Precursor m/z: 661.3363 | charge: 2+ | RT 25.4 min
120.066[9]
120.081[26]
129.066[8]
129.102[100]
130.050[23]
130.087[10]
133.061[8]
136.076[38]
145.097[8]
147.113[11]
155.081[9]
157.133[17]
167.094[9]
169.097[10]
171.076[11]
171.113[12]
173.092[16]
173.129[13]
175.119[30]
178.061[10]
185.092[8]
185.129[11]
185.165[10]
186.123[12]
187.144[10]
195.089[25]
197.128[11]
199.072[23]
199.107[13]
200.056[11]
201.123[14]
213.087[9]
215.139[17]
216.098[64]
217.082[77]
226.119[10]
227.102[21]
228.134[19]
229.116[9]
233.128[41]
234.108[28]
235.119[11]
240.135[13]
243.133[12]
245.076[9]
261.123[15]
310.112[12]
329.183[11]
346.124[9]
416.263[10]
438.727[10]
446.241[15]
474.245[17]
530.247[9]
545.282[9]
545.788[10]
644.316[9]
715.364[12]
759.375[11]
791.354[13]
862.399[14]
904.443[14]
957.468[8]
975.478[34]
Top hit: PYGKTDELAINT
Confidence in the match: confident
Modified residues: none | Chemical formula: C58H92N14O21 | Error: +1.4 ppm | Matched intensity: 34% | Cleavages seen: 7 of 11 | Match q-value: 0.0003 | Protein: Transketolase (AA0117_g10741, A0A177DW17) | Position in protein: 2-13
Explained peaks:
y1: 120.07
y2: 234.11
b2: 261.12
b4: 446.24
b7: 791.35
b8: 904.44
b9: 975.48
y2-H2O: 216.10
y2-NH3: 217.08
y3-H2O: 329.18
b9-H2O: 957.47
a2: 233.13
internal-TDE: 346.12
Y immonium: 136.08

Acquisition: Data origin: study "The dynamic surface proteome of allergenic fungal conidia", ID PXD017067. The sample: organism: Alternaria alternata; material: resting conidia. Cleaved with trypsin. Instrument of acquisition: Q Exactive.